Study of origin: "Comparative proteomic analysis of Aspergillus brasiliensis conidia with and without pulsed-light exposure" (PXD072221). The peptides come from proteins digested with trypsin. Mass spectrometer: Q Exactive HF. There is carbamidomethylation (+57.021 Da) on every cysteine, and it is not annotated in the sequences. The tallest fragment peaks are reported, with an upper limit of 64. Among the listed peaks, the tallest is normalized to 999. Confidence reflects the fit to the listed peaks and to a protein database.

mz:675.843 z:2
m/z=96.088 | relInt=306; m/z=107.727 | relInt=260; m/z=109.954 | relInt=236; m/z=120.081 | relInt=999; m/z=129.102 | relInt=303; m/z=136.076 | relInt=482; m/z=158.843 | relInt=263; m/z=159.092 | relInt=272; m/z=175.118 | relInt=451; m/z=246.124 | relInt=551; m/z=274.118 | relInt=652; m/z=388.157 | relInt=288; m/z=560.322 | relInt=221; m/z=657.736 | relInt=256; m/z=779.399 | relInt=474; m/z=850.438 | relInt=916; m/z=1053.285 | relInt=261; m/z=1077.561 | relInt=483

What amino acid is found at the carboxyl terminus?
Arginine (R).

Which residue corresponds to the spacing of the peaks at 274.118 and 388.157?
The residue mass of asparagine (N) is 114.043, which matches the gap of 114.039.

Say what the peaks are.
175.118	y1 +R
779.399	y6
850.438	y7 +A
1077.561	y9 +NL
274.118	b2 +SW
388.157	b3 +N
246.124	a2
120.081	imm(F)
159.092	imm(W)

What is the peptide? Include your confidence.
#1 SWNLATLNEFR, probability 0.99

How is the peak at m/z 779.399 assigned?
m/z 779.399, ion y6, the last 6 residues (TLNEFR), charge 1+.

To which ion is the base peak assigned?
mz=120.081; ion=imm(F); description=the immonium ion of phenylalanine

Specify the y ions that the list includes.
y1, y6, y7 and y9.